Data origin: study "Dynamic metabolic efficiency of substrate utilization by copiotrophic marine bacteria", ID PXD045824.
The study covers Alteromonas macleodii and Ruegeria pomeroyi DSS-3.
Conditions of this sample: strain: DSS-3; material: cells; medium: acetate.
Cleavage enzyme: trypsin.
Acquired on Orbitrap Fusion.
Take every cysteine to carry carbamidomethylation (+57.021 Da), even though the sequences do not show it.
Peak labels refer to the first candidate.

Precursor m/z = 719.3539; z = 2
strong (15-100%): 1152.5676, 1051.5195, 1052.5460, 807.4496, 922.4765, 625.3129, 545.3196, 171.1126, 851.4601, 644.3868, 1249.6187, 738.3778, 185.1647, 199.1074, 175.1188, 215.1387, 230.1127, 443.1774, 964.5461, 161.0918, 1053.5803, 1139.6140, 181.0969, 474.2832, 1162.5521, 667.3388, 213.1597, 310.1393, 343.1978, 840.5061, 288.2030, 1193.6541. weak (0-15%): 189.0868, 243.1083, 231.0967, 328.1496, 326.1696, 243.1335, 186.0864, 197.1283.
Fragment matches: y1 at 175.1188, y2 at 288.2030, y3 at 474.2832, y4 at 545.3196, y5 at 644.3868, y6 at 807.4496, y7 at 922.4765, y8 at 1051.5195, y9 at 1152.5676, y10 at 1249.6187, y10^2 at 625.3129, b2 at 189.0868, a2 at 161.0918, int(VA) at 171.1126, int(PT-H2O) at 181.0969, int(PT) at 199.1074, int(TE) at 231.0967, int(PTE-H2O) at 310.1393, int(PTE) at 328.1496, int(PTED) at 443.1774
Shortlist:
1) TSPTEDYVAWLR	99%
Modified residues: none | Chemical formula: C65H96N16O21 | Mass error: -0.2 ppm | Share of listed intensity explained: 61% | Bonds covered: 10 of 11 | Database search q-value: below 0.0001 | Observed mass: 1436.693 Da
Likely co-fragmented peptide: EITQLLAYEVTR (2+), giving b2 at 243.1335, y5 at 667.3388, y6 at 738.3778, y7 at 851.4601, y8 at 964.5461, y10 at 1193.6541